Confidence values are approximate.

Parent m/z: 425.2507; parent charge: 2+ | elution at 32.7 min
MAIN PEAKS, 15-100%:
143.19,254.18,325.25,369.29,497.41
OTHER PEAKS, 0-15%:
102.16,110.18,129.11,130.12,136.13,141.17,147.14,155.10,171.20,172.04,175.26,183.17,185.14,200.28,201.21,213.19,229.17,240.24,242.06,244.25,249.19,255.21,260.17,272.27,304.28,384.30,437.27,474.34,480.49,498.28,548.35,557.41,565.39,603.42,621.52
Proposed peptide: (pyro)-QAGIPRPK (99%)
PTMs: cyclisation to pyroglutamate on the N-terminus; Formula: C38H64N12O10; Precursor mass error: +0.0 ppm; Explained intensity: 44%; Source protein: Transcription regulator TrmB N-terminal domain-containing protein (DR_0005, Q9RYE4); Residues: 37-44; Organism: Deinococcus radiodurans; Precursor neutral mass: 848.487 Da; Order taken from the database: Q1-A2, P5-R6
Annotation: y(1)-H2O+ = 129.11, y(1)+ = 147.14, a(2)+ = 155.10, b(2)+ = 183.17, b(3)+ = 240.24, y(2)+ = 244.25, y(4)++ = 249.19, a(4)+ = 325.25, y(4)+ = 497.41, y(4)+ isotope = 498.28

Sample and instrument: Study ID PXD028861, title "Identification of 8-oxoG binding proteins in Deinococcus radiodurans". The sample is from Deinococcus radiodurans R1 = ATCC 13939 = DSM 20539. Experimental condition: strain: R1 (ATCC 13939); material: whole-cell lysate; genotype: wild type; treatment: 8-oxoG-modified RNA bait; medium: TGY; time: harvested at OD600 0.8; extract: RNA affinity pull-down eluate. The protease used was trypsin. For these spectra the fragmentation method was HCD. Low-resolution MS/MS; allow 0.5 m/z on fragment masses.